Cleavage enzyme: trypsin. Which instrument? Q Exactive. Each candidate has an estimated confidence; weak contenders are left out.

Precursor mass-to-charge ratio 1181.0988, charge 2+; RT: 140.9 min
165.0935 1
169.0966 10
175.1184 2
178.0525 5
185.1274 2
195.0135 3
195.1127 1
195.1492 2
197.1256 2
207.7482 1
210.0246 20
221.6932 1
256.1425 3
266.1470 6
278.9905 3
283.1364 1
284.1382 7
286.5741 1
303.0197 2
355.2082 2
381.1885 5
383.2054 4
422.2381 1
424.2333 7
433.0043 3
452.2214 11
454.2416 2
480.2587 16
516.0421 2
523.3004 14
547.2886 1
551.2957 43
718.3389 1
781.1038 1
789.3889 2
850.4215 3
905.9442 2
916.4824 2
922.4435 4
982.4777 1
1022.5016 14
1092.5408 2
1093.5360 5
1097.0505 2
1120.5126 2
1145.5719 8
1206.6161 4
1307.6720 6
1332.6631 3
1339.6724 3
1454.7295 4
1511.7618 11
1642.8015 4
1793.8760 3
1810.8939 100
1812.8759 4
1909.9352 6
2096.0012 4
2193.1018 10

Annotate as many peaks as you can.
175.12 [y1 +R]; 1022.50 [y10]; 1093.54 [y11 +A]; 1206.62 [y12 +L]; 1307.67 [y13 +T]; 1454.73 [y14 +F]; 1511.76 [y15 +G]; 1642.80 [y16 +M]; 1810.89 [y18 +PA]; 905.94 [y18²⁺]; 1909.94 [y19 +V]; 2096.00 [y20 +W]; 2193.10 [y21 +P]; 1097.05 [y21²⁺]; 1145.57 [y22²⁺ +P]; 169.10 [b2 +AP]; 266.15 [b3 +P]; 452.22 [b4 +W]; 551.30 [b5 +V]; 850.42 [b8 +PAM]; 1339.67 [b13]; 547.29 [y5-H2O]; 1793.88 [y18-NH3]; 424.23 [a4]; 523.30 [a5]; 185.13 [internal LA]; 195.11 [internal PP]; 197.13 [internal VP]; 256.14 [internal PW-CO]; 284.14 [internal PW]; 381.19 [internal PPW]; 383.21 [internal PWV]; 454.24 [internal WVPA]; 480.26 [internal PPWV]

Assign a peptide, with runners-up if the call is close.
APPWVPAMGFTLAPSLGCFVGSR
Match confidence: near certain, 99%

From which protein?
Translocator protein (TSPO, P30536, Homo sapiens), residues 2 to 24.

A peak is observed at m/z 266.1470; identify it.
The ion b3 gives the peak at m/z 266.1470; it corresponds to the first 3 residues (APP), charge 1+.